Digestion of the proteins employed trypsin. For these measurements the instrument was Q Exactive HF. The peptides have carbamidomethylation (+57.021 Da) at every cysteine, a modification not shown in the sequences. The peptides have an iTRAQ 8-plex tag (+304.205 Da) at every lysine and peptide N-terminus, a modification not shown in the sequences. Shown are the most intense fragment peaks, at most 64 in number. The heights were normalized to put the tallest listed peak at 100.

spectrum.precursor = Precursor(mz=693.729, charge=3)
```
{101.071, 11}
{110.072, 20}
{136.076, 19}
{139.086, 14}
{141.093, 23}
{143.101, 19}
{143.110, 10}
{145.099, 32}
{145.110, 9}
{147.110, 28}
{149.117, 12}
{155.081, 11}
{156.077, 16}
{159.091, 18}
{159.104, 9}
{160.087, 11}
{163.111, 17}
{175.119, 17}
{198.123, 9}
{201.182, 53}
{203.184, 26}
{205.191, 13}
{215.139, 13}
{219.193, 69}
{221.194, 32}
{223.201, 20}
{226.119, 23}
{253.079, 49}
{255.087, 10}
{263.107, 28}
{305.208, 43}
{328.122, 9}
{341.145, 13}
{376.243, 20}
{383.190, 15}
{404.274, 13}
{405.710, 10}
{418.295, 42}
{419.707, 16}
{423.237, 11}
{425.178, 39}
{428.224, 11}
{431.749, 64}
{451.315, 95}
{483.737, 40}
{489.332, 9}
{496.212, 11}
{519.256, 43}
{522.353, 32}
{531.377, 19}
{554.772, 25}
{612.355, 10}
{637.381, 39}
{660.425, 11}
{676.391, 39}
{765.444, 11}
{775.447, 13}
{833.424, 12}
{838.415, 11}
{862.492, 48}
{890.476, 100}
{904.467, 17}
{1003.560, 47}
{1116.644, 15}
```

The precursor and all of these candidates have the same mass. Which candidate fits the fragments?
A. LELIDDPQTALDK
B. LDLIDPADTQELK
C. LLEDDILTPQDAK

LLEDDILTPQDAK (C).

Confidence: secure
Labelled peaks: 890.476 b5 | 451.315 y1 | 431.749 y5^2+ | 862.492 y5 | 1003.560 b6 | 418.295 b1 | 637.381 y3 | 522.353 y2 | 531.377 b2 | 1116.644 b7 | 341.145 internal PQD | 775.447 b4 | 660.425 b3 | 423.237 y5-17^2+ | 101.071 imm Q | 765.444 y4